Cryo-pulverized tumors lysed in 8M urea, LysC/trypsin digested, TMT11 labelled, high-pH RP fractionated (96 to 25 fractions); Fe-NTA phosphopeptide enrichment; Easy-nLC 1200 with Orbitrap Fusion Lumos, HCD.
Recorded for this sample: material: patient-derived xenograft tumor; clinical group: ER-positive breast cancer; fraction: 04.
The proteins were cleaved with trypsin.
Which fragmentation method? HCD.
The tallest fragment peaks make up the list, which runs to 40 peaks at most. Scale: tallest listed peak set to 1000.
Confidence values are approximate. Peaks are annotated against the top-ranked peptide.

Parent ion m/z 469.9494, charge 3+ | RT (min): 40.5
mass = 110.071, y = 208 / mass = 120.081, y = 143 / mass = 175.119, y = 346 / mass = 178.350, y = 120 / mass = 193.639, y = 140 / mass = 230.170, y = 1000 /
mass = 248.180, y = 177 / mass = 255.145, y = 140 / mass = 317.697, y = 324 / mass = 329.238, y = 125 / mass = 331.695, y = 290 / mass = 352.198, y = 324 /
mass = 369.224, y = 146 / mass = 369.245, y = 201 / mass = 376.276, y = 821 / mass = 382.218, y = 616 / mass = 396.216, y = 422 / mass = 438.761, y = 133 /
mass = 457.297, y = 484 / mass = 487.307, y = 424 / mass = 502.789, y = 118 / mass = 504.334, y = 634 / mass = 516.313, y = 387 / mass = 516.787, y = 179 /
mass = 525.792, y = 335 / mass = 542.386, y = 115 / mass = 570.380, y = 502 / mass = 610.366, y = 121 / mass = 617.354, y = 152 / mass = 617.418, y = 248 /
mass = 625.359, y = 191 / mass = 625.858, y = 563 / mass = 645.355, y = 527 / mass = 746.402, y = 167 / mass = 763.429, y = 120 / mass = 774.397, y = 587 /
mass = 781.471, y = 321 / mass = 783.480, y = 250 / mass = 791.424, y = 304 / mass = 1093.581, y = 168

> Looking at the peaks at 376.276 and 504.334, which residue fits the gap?
The two peaks differ by 128.058; this matches glutamine (Q), residue mass 128.059.

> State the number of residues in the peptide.
7 residues in total.

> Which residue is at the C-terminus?
Lysine [K].

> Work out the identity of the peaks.
  376.276 y1
  504.334 y2
  617.418 y3
  193.639 b1(2+)
  331.695 b3(2+)
  791.424 b4
  396.216 b4(2+)
  516.787 b6(2+)
  487.307 y2-NH3
  502.789 y6-H2O(2+)
  516.313 b2-NH3
  645.355 b3-NH3
  774.397 b4-NH3
  763.429 a4
  120.081 F immonium
  230.170 cleaved tag

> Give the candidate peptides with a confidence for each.
(+229.16)-RFEELQK(+229.16) - near certain